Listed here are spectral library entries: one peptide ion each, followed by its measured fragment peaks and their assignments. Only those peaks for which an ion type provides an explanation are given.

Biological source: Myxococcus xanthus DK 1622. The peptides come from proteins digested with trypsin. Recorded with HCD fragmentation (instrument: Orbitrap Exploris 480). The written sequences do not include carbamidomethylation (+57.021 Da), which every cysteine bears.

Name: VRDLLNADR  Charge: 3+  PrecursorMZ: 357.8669
256.177: 3% (b2) / 272.135: 4% (y2-H2O) / 273.119: 8% (y2-NH3)
290.146: 16% (y2) / 290.185: 25% (b5-H2O²⁺) / 344.158: 3% (y3-NH3)
361.183: 34% (y3) / 371.205: 66% (b3) / 456.294: 25% (a4)
458.200: 41% (y4-NH3) / 475.226: 79% (y4) / 484.288: 100% (b4)
569.377: 9% (a5) / 571.281: 7% (y5-NH3) / 597.372: 21% (b5)
Conf.: almost certain

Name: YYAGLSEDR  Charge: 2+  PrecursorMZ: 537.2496
272.136: 10% (y2-H2O) / 290.148: 5% (y2) / 299.139: 72% (a2)
327.133: 21% (b2) / 398.169: 2% (b3) / 419.190: 2% (y3)
506.220: 15% (y4) / 619.304: 6% (y5) / 676.327: 36% (y6)
729.357: 3% (y7-H2O) / 747.364: 100% (y7) / 910.429: 13% (y8)
Conf.: almost certain

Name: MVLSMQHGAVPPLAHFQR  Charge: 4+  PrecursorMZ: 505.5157
266.126: 3% (int QH) / 294.156: 15% (y4²⁺) / 303.176: 4% (y2)
308.199: 4% (int PPL) / 329.674: 7% (y5²⁺) / 365.194: 8% (int HGAV)
379.236: 3% (int PPLA) / 434.743: 15% (y7²⁺) / 443.911: 8% (y12³⁺)
444.247: 9% (y12³⁺+i) / 450.246: 16% (y3) / 483.269: 100% (y8²⁺)
486.601: 3% (y13³⁺) / 530.276: 7% (y14³⁺) / 559.289: 22% (y15³⁺)
587.306: 22% (y4) / 596.982: 35% (y16³⁺) / 597.318: 46% (y16³⁺+i)
630.004: 8% (y17³⁺) / 658.342: 27% (y5) / 665.362: 10% (y12²⁺)
665.860: 12% (y12²⁺+i) / 771.426: 13% (y6) / 838.427: 5% (y15²⁺)
838.934: 6% (y15²⁺+i) / 868.479: 37% (y7) / 965.531: 25% (y8)
1192.655: 3% (y11)
Conf.: almost certain